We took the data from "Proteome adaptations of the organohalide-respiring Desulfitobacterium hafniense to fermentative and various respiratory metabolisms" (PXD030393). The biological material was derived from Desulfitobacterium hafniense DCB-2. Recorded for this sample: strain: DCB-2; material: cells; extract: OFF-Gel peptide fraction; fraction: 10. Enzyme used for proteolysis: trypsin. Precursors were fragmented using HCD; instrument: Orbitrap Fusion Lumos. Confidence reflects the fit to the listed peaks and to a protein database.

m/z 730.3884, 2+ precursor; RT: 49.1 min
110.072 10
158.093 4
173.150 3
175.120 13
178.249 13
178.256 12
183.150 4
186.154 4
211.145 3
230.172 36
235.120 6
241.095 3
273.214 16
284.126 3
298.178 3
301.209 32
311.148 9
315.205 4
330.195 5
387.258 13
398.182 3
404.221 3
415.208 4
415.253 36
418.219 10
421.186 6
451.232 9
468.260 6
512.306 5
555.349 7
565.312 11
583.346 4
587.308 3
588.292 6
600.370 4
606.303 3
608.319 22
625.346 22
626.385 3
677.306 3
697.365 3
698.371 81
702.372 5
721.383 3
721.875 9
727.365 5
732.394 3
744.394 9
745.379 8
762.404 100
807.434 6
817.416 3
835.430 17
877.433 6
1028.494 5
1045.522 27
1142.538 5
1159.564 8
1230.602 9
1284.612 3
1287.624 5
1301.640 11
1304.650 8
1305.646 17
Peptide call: [+229.1629]-ANPADHPLSH[+15.9949]R
Confidence: leaning
Observed mass: 1458.762 Da
Annotated peaks: 175.120 is y1 | 415.208 is y3 | 625.346 is y5 | 762.404 is y6 | 877.433 is y7 | 1045.522 is y9 | 1159.564 is y10 | 301.209 is b1 | 415.253 is b2 | 512.306 is b3 | 583.346 is b4 | 698.371 is b5 | 835.430 is b6 | 418.219 is b6 2+ | 158.093 is y1-NH3 | 311.148 is y2-NH3 | 398.182 is y3-NH3 | 608.319 is y5-NH3 | 744.394 is y6-H2O | 745.379 is y6-NH3 | 1028.494 is y9-NH3 | 1142.538 is y10-NH3 | 817.416 is b6-H2O | 273.214 is a1 | 387.258 is a2 | 555.349 is a4 | 807.434 is a6 | 721.383 is precursor-H2O 2+ | 721.875 is precursor-NH3 2+ | 183.150 is internal PL-CO | 211.145 is internal PL | 235.120 is internal HP | 241.095 is internal SH[+15.9949] | 284.126 is internal PAD | 298.178 is internal PLS | 421.186 is internal PADH | 451.232 is internal PLSH[+15.9949] | 110.072 is immonium H | 230.172 is intact tag